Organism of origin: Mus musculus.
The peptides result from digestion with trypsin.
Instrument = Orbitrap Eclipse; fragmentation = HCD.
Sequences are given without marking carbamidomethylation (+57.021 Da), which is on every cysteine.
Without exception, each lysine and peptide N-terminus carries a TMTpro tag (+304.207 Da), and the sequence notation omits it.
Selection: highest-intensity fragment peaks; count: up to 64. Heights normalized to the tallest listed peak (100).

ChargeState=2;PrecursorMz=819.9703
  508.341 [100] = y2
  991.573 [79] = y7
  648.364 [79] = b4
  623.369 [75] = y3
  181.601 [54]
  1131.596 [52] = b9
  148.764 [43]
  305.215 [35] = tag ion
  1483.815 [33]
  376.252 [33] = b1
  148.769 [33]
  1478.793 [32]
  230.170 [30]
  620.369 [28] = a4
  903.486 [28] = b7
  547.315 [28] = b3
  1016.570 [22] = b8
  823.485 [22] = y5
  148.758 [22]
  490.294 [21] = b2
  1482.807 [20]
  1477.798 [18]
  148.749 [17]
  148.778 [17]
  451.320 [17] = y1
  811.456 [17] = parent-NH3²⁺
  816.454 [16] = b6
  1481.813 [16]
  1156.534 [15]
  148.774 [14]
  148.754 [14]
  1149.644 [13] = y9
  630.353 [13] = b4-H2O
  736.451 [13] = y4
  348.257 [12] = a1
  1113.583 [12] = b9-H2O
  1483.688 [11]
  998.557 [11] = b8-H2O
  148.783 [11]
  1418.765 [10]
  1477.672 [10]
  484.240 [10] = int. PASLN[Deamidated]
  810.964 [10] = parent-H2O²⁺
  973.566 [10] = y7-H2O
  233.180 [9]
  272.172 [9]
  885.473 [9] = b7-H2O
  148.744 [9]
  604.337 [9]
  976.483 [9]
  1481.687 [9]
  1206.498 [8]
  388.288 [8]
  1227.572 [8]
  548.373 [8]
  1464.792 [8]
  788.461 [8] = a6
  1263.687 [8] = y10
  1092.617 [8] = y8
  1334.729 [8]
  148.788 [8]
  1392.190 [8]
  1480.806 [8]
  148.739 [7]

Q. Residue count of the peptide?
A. Peptide length = 11 residues.

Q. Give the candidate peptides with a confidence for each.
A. ANGTPASLN[Deamidated]GK
Match probability: 99%

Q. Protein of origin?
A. Nucleolar and coiled-body phosphoprotein 1 (Nolc1, E9Q5C9), residues 548 to 558.

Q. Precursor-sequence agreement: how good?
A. The calculated m/z is 819.9690, so the error is +1.6 ppm.

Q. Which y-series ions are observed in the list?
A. y1, y2, y3, y4, y5, y7, y8, y9 and y10.

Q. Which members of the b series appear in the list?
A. b1, b2, b3, b4, b6, b7, b8 and b9.